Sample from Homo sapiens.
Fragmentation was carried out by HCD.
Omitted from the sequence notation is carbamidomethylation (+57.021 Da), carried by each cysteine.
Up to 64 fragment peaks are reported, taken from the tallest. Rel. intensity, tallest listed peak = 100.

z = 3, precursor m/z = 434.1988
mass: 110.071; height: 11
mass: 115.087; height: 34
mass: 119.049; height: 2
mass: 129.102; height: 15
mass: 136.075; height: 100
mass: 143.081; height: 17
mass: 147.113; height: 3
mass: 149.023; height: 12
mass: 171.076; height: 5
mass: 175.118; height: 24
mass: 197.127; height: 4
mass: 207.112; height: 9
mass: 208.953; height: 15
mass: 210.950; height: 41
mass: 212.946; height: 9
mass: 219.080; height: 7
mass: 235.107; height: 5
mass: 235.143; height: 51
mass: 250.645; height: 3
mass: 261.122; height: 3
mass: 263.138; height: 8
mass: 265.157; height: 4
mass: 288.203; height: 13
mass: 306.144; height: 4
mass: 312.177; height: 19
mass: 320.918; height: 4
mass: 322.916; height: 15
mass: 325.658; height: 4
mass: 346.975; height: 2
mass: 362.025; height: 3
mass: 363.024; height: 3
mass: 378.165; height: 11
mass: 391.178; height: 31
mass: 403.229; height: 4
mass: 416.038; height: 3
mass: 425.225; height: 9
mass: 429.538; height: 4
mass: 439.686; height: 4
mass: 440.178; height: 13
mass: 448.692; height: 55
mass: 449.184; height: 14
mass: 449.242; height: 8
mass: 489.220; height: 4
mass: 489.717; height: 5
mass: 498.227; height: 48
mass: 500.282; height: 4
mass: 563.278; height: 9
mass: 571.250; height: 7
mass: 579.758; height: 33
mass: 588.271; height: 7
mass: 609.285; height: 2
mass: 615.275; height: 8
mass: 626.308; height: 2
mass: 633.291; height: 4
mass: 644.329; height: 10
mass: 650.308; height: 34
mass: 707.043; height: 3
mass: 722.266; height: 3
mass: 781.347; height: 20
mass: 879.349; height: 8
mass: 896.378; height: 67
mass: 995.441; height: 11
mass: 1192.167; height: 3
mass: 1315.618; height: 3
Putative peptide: AAYVN(+0.98)MSNHHR (confidence 0.99)
Elemental formula: C54H81N19O17S
Precursor error: -2.5 ppm
Source protein: Corticosteroid-binding globulin (SERPINA6, P08185)
Protein positions: 27-37
Species: Homo sapiens
Measured neutral mass: 1299.575 Da
Residues the ladder does not order: N8-H9
Fragment assignments: 110.07 is immonium H | 115.09 is a2 | 136.08 is immonium Y | 143.08 is b2 | 175.12 is y1 | 207.11 is internal-AY-28 | 219.08 is internal-MS | 235.11 is internal-AY | 235.14 is internal-YV-28 | 263.14 is internal-YV | 306.14 is b3 | 312.18 is y2 | 325.66 is y5^2+ | 378.17 is internal-YVN(+0.98) | 391.18 is y6^2+ | 439.69 is y7-18^2+ | 440.18 is y7-17^2+ | 448.69 is y7^2+ | 489.22 is y8-18^2+ | 489.72 is y8-17^2+ | 498.23 is y8^2+ | 563.28 is y4 | 579.76 is y9^2+ | 615.28 is y10^2+ | 650.31 is y5 | 781.35 is y6 | 879.35 is y7-17 | 896.38 is y7 | 995.44 is y8